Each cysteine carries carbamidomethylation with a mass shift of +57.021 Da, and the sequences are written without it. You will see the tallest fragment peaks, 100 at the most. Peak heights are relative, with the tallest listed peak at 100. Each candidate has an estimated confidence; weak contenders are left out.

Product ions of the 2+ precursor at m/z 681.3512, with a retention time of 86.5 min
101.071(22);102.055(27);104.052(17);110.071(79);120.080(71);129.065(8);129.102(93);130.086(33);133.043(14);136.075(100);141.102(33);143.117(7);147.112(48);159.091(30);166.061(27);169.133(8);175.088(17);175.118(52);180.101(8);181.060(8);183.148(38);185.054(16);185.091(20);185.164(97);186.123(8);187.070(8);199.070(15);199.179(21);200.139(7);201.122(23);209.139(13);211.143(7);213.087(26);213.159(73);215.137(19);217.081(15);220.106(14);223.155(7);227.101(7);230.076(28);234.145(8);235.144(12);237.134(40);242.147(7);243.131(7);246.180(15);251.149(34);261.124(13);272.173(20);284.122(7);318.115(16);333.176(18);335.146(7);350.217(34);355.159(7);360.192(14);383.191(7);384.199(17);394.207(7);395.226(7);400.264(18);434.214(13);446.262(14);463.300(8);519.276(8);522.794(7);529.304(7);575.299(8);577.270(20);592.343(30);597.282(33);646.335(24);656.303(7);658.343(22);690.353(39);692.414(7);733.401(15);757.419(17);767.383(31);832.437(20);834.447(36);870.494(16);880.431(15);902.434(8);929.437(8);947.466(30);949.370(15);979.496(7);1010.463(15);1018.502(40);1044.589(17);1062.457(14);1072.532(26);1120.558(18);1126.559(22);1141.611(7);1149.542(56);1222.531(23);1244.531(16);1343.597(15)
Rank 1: IVMADSVAEIADK, probability 99%
Chemical formula: C58H100N14O21S | Calculated mass: 1360.6908 Da | Mass error: -2.2 ppm | Explained intensity: 27% | Bond coverage: 9 of 12 | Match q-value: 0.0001
Peak assignments:
  147.11 y1
  333.18 y3
  446.26 y4
  575.30 y5
  646.34 y6
  832.44 y8
  947.47 y9
  1018.50 y10
  1149.54 y11
  213.16 b2
  129.10 y1-H2O
  130.09 y1-NH3
  185.16 a2
  102.06 imm. E
  104.05 imm. M

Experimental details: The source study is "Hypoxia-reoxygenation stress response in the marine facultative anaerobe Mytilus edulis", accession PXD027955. In terms of species, the sample is from Mytilus edulis. Conditions of this sample: material: digestive gland mitochondria; extract: phosphoprotein enrichment; treatment: hypoxia-reoxygenation (10 min anoxia, 15 min reoxygenation). Protease used: trypsin. MS/MS acquired on Q Exactive.